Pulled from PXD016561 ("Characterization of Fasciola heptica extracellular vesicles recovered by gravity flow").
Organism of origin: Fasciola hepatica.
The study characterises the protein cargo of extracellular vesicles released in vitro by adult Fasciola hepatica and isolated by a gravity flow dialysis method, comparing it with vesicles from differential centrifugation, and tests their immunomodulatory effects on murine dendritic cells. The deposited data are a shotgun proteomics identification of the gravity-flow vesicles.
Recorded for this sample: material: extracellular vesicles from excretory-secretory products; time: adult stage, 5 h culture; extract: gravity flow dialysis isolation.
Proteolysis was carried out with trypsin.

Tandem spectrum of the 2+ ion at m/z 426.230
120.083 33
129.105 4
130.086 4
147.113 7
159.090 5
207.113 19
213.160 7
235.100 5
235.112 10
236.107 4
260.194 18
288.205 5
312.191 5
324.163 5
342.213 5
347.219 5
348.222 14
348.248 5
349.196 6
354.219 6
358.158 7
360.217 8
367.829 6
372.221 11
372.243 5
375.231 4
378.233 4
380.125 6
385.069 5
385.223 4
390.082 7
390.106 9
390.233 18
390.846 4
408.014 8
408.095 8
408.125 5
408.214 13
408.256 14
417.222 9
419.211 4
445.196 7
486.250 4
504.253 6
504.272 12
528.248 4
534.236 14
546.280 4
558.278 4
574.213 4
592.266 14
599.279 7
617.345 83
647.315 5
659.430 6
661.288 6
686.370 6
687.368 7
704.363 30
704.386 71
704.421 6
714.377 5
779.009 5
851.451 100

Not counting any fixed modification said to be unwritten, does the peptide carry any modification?
The answer is no.

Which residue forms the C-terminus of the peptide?
Lysine, K.

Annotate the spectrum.
147.113 is y1+; 260.194 is y2+; 375.231 is y3+; 504.272 is y4+; 617.345 is y5+; 704.386 is y6+; 235.112 is b2+; 592.266 is b5+; 130.086 is y1-NH3+; 486.250 is y4-H2O+; 686.370 is y6-H2O+; 687.368 is y6-NH3+; 207.113 is a2+; 417.222 is prec-H2O++; 851.451 is prec+; 445.196 is int SLED; 120.083 is imm. F

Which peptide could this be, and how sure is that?
FSLEDLK
Confidence: secure